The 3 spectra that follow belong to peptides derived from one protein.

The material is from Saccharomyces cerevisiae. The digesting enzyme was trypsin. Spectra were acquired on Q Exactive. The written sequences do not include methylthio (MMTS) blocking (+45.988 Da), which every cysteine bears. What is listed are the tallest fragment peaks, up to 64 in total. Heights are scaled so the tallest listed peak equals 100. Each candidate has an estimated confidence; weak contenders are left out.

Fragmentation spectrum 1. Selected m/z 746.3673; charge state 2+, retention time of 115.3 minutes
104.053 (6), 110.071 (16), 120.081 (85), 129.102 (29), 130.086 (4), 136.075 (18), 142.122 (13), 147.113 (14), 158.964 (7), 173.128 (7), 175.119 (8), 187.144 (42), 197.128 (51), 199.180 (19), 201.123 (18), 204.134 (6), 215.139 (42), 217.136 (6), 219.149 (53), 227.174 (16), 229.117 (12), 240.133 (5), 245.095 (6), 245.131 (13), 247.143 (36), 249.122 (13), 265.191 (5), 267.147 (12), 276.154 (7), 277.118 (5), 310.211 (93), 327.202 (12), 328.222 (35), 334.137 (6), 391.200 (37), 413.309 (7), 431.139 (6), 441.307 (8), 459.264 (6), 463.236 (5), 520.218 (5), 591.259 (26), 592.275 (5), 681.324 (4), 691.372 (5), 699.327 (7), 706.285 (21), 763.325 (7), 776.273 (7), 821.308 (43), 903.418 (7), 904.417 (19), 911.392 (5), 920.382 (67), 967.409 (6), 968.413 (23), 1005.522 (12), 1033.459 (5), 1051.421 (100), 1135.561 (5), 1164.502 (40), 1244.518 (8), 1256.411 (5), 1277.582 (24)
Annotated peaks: 147.113 y1 +K; 276.154 y2 +E; 520.218 y4 +ED; 591.259 y5 +A; 706.285 y6 +D; 821.308 y7 +D; 920.382 y8 +V; 1051.421 y9 +M; 1164.502 y10 +L; 1277.582 y11 +L; 215.139 b2 +IT; 328.222 b3 +L; 441.307 b4 +L; 129.102 y1-H2O; 130.086 y1-NH3; 197.128 b2-H2O; 310.211 b3-H2O; 187.144 a2; 413.309 a4; 199.180 int. LL-CO; 217.136 int. LM-CO; 227.174 int. LL; 245.131 int. LM; 431.139 int. DDAE; 459.264 int. TLLM; 104.053 immonium M
Proposed peptides: {"ITLLMVDDAEDEK": 0.99}

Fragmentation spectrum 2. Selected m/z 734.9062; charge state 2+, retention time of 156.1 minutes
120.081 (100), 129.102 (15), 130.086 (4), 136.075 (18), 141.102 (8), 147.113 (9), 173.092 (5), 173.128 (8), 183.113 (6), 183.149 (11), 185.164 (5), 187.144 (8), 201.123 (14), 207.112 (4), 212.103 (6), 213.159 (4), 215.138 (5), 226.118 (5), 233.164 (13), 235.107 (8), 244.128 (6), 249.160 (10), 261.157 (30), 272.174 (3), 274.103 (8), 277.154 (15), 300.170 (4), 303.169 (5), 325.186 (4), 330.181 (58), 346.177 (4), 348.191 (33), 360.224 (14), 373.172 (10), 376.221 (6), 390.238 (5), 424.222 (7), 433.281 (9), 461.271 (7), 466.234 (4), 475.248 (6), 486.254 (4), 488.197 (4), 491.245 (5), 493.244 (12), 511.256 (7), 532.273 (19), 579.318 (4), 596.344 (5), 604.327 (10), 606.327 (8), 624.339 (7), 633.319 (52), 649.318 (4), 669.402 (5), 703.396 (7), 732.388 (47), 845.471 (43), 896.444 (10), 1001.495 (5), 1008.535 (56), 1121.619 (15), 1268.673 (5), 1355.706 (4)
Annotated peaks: 147.113 y1 +K; 261.157 y2 +N; 360.224 y3 +V; 475.248 y4 +D; 532.273 y5 +G; 633.319 y6 +T; 732.388 y7 +V; 845.471 y8 +L; 1008.535 y9 +Y; 1121.619 y10 +L; 201.123 b2 +LS; 348.191 b3 +F; 461.271 b4 +L; 624.339 b5 +Y; 129.102 y1-H2O; 130.086 y1-NH3; 244.128 y2-NH3; 183.113 b2-H2O; 330.181 b3-H2O; 606.327 b5-H2O; 173.128 a2; 433.281 a4; 596.344 a5; 185.164 int. LV-CO; 207.112 int. SF-CO; 213.159 int. LV; 235.107 int. SF; 249.160 int. LY-CO; 274.103 int. TGD; 277.154 int. LY; 373.172 int. VTGD; 376.221 int. YLV; 390.238 int. LYL; 424.222 int. FLY; 511.256 int. SFLY; 120.081 immonium F; 136.075 immonium Y
Proposed peptides: {"LSFLYLVTGDVNK": 0.99}

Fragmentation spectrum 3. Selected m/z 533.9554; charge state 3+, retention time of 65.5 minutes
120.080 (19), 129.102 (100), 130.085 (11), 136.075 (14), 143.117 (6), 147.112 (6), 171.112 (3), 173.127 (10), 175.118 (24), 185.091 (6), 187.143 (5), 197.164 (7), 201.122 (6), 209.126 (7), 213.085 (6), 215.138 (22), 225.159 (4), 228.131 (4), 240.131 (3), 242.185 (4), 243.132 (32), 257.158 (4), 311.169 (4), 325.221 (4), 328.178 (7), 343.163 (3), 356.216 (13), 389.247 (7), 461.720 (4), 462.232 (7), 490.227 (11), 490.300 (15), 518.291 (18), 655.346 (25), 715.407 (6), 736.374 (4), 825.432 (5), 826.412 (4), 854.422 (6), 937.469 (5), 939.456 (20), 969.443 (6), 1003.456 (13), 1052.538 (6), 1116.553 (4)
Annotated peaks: 175.118 y1 +R; 389.247 y3 +TI; 518.291 y4 +E; 655.346 y5 +H; 328.178 y5 2+; 1003.456 y8 +NSM[+15.9949]; 1116.553 y9 +I; 736.374 y12 2+ +LEL; 242.185 b2 +KL; 356.216 b6 2+; 939.456 y8-CH4SO; 1052.538 y9-CH4SO; 225.159 b2-NH3
Proposed peptides: {"KLELINSM[+15.9949]HETIR": 0.99}

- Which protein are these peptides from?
  Coatomer subunit alpha (COP1, P53622).

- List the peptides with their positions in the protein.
  KLELINSMHETIR (521-533), LSFLYLVTGDVNK (707-719), ITLLMVDDAEDEK (1020-1032).

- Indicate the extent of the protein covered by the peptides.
  Coverage: 39 of 1201 residues, 3%.